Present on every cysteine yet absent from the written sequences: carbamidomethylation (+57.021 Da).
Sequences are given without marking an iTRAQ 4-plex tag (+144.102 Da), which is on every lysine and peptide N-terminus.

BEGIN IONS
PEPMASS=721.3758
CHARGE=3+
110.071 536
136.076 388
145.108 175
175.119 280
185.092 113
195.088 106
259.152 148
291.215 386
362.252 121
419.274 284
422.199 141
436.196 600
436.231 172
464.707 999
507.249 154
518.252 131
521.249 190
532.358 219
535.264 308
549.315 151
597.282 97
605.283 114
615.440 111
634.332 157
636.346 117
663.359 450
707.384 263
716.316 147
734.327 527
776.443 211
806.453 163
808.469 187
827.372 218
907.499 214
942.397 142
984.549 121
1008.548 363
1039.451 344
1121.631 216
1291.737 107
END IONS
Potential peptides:
#1 CVNSEHGLLTTVAYQLGR - 99%
Modified residues: only the fixed ones
Molecular formula: C90[13C]3H152N27[15N]O29S
Calculated monoisotopic mass: 2161.1072 Da
Bond coverage: 12 of 17
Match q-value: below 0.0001
Source protein: glycerol kinase (Gykl1, Q8C635)
Taxon: Mus musculus
Precursor neutral mass: 2161.106 Da
Residues the ladder does not order: C1-N3, Y14-G17
Ion assignments: 110.071 [Imm-H]; 136.076 [Imm-Y]; 145.108 [cleaved tag]; 175.119 [y1]; 195.088 [internal-HG]; 436.196 [b6^2]; 464.707 [b7^2]; 518.252 [b3]; 521.249 [b8^2]; 605.283 [b4]; 636.346 [y5]; 707.384 [y6]; 716.316 [b5-H2O]; 734.327 [b5]; 806.453 [y7]; 907.499 [y8]; 1008.548 [y9]; 1121.631 [y10]; 1291.737 [y12]

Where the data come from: Material from Mus musculus was analysed. Experimental condition: material: sperm; itraq mix: Cmtm4 knockout and wild type. enzyme=trypsin. The spectra were recorded on Q Exactive.